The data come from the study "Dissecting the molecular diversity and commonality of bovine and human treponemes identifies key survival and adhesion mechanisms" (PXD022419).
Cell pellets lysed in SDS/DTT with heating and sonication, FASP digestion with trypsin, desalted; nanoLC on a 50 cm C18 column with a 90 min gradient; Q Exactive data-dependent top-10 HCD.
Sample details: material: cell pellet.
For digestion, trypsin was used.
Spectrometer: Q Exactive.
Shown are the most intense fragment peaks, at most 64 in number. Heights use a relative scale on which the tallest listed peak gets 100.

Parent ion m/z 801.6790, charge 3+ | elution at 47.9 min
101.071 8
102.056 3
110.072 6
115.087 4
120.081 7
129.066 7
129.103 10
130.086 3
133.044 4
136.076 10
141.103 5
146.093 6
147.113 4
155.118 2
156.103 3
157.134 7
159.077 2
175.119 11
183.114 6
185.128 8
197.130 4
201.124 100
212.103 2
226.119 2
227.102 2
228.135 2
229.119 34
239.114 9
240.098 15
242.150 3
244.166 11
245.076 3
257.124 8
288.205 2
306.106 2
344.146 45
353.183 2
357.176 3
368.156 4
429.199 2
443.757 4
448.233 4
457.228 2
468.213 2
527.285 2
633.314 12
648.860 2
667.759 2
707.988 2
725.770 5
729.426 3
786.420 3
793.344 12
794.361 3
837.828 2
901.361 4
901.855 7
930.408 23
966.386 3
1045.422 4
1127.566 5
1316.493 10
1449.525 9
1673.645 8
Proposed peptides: {"DIDIQQQLDEC[Carbamidomethyl]DHC[Carbamidomethyl]GQC[Carbamidomethyl]LR": 0.99}
Molecular formula: C94H151N31O37S3
Theoretical neutral mass: 2402.0049 Da
Precursor mass error: +4.3 ppm
Matched intensity: 63%
Bond coverage: 12 of 18
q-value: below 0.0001
Protein match: 4Fe-4S ferredoxin-type domain-containing protein (HMPREF9195_00940, A0AA87TF56)
Location: 344-362
Neutral mass: 2402.015 Da
Residues the ladder does not order: D1-I2, Q5-L8, E10-C11, G15-Q16
Ion assignments:
- 175.119: y1
- 288.205: y2
- 448.233: y3
- 633.314: y5
- 793.344: y6
- 930.408: y7
- 1045.422: y8
- 667.759: y10++
- 1449.525: y11
- 229.119: b2
- 344.146: b3
- 457.228: b4
- 1316.493: y10-H2O
- 1673.645: y13-NH3
- 901.361: y14-NH3++
- 201.124: a2
- 242.150: int IQ
- 245.076: int DE
- 257.124: int QQ
- 357.176: int DIQ
- 101.071: imm Q
- 102.056: imm E
- 110.072: imm H
- 133.044: imm C(cam)